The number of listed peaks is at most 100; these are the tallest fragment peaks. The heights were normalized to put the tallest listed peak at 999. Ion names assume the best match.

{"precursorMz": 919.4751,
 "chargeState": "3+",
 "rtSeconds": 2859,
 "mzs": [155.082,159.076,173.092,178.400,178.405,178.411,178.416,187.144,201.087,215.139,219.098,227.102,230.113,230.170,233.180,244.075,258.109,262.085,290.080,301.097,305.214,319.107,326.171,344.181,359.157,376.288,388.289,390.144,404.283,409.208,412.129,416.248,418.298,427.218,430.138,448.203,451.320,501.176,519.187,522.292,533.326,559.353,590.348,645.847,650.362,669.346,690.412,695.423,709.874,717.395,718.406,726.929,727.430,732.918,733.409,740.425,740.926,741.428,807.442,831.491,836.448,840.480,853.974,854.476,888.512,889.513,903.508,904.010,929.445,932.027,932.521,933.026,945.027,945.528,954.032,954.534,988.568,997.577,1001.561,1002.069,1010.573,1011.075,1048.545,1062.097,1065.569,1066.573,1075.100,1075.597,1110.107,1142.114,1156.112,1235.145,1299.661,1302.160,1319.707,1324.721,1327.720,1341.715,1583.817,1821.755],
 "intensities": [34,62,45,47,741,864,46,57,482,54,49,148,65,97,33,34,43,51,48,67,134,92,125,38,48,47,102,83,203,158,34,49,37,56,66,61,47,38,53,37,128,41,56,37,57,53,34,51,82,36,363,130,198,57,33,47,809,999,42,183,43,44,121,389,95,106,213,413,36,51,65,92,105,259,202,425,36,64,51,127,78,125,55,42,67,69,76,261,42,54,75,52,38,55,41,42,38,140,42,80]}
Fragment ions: 219.098 (y2 +EA), 448.203 (y5 +TGA), 404.283 (b1 +(+304.21)-V), 533.326 (b2 +E), 590.348 (b3 +G), 718.406 (b4 +Q), 831.491 (b5 +L), 888.512 (b6 +G), 1048.545 (b7 +C(+57.02)), 740.926 (b8++ +K(+304.21)), 853.974 (b10++ +PE), 903.508 (b11++ +V), 954.032 (b12++ +T), 1010.573 (b13++ +I), 1075.100 (b14++ +E), 201.087 (y2-H2O), 945.027 (b12-H2O++), 1001.561 (b13-H2O++), 1002.069 (b13-NH3++), 1066.573 (b14-NH3++), 376.288 (a1), 690.412 (a4), 230.113 (internal TGA), 258.109 (internal GAE), 301.097 (internal C(+57.02)TG-H2O), 319.107 (internal C(+57.02)TG), 326.171 (internal PEV), 344.181 (internal TIE), 359.157 (internal TGAE), 390.144 (internal C(+57.02)TGA), 427.218 (internal PEVT), 650.362 (internal GC(+57.02)K(+304.21)), 669.346 (internal PEVTIE), 305.214 (intact tag), 741.428 (b8++ iso1), 889.513 (b6 iso1), 904.010 (b11++ iso1), 954.534 (b12++ iso1), 1011.075 (b13++ iso1)
Peptide call: (+304.21)-VEGQLGC(+57.02)K(+304.21)PEVTIEC(+57.02)TGAEA, secure, 99%
Modified residues: a TMTpro tag on the N-terminus, carbamidomethylation on C7, a TMTpro tag on K8 and carbamidomethylation on C15; Molecular formula: C104[13C]14H196N26[15N]4O40S2; Precursor error: +0.6 ppm; Bond coverage: 15 of 19; Source protein: Sorbitol dehydrogenase (SORD, Q00796); Organism: Homo sapiens; Termini: one end was not made by the enzyme; Residues whose order the peaks leave open: P9-E10, T16-A18, E19-A20

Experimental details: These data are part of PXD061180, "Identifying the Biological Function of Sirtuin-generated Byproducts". This sample is of Homo sapiens origin. Experimental condition: strain: HCT116; material: cell lysate; extract: soluble fraction after 48-58 °C heat gradient; multiplexed treatments: water control, O-acetyl-ADP-ribose, ADP-ribose, nicotinamide, NAD, AMP (1 mM each). Enzymatic digestion was performed using trypsin. Note that the data were acquired on Orbitrap Fusion Lumos with HCD fragmentation.